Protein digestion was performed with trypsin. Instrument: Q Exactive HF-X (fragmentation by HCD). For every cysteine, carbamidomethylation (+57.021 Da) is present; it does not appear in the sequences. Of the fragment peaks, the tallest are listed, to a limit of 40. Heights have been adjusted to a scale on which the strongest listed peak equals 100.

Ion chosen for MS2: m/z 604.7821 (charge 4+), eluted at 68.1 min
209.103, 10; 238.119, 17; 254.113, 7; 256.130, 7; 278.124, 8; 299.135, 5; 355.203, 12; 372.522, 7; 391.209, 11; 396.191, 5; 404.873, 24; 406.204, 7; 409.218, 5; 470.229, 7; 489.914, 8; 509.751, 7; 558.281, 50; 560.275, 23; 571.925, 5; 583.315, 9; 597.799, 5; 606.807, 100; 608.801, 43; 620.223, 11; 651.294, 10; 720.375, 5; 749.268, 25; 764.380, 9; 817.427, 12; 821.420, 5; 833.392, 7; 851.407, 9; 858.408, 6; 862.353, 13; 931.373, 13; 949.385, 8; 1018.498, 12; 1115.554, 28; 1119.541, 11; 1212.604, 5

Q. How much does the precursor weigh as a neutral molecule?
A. Taking the proton mass 1.00728 off the m/z and then multiplying by 4 gives 2415.099 Da.

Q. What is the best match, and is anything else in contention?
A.
1. AHS(+79.97)LMELSPSAPPGGSPHLDSSR(+6.02) [firm, 99%]

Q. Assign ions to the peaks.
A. y3 at 355.203; y4 at 470.229; y5 at 583.315; y6 at 720.375; y7 at 817.427; y7 2+ at 409.218; y10 at 1018.498; y10 2+ at 509.751; y11 at 1115.554; y11 2+ at 558.281; y11 3+ at 372.522; y12 at 1212.604; y12 2+ at 606.807; y12 3+ at 404.873; y15 3+ at 489.914; b2 at 209.103; b5 at 620.223; b6 at 749.268; b7 at 862.353; b8 at 949.385; y12-H2O 2+ at 597.799; b3-H3PO4 at 278.124; b4-H3PO4 at 391.209; b7-H3PO4 at 764.380; b8-H3PO4 at 851.407; b8-H2O at 931.373; internal PSA-H2O at 238.119; internal PSA at 256.130; internal PGGS at 299.135

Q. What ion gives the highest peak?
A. m/z 606.807 corresponds to y12 2+, i.e. the last 12 residues (PPGGSPHLDSSR), charge 2+.

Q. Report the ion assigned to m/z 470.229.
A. You are looking at y4 at m/z 470.229, which corresponds to the last 4 residues (DSSR), charge 1+.

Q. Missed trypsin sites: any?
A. There are none.

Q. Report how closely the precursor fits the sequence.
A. Theoretical m/z 604.7819; mass error +0.3 ppm.